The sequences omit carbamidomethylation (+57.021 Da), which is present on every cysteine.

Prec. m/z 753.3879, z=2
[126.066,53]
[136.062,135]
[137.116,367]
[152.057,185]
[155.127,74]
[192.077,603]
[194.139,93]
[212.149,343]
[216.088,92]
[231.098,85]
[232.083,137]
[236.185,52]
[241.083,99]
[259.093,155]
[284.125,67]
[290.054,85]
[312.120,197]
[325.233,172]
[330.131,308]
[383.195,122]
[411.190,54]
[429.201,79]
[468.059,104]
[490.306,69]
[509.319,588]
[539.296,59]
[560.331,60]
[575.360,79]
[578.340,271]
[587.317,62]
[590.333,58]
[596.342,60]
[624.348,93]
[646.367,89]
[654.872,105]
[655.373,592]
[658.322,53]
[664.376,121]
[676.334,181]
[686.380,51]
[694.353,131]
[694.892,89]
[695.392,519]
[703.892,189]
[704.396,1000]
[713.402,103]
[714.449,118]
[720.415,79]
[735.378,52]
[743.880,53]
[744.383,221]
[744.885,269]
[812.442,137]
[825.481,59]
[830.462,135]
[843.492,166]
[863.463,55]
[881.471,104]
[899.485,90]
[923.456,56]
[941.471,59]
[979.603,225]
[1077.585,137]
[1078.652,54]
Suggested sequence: EEAVK[Label:13C(6)15N(2)]EK[Label:13C(6)15N(2)]S[Phospho]PSLGK[Label:13C(6)15N(2)], highly likely
PTMs: a heavy SILAC label on K5, a heavy SILAC label on K7, phosphorylation on S8 and a heavy SILAC label on K13 | Calculated mass: 1504.7600 Da | Precursor mass error: +0.8 ppm | Cleavages seen: 10 of 12 | From protein: Ribosomal L1 domain-containing protein 1 (RSL1D1, O76021) | Location: 436-448 | Taxon: Homo sapiens | Precursor neutral mass: 1504.761 Da
Ion assignments: 155.13 (y1); 212.15 (y2); 325.23 (y3); 509.32 (y5); 941.47 (y8); 1077.59 (y9); 539.30 (y9²⁺); 624.35 (y11²⁺); 259.09 (b2); 330.13 (b3); 429.20 (b4); 694.35 (b6); 830.46 (b7); 137.12 (y1-H2O); 194.14 (y2-H2O); 578.34 (y6-H3PO4); 714.45 (y7-H3PO4); 843.49 (y8-H3PO4); 923.46 (y8-H2O); 979.60 (y9-H3PO4); 490.31 (y9-H3PO4²⁺); 575.36 (y11-H3PO4²⁺); 241.08 (b2-H2O); 312.12 (b3-H2O); 411.19 (b4-H2O); 899.49 (b8-H3PO4); 231.10 (a2); 704.40 (p-H3PO4²⁺); 744.38 (p-H2O²⁺); 744.89 (p-NH3²⁺); 236.19 (int. VK[Label:13C(6)15N(2)])

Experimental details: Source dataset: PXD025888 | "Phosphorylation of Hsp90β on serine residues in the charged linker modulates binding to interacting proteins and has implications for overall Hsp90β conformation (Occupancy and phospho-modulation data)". Biological source: Homo sapiens. The mass spectrometer was Orbitrap Fusion.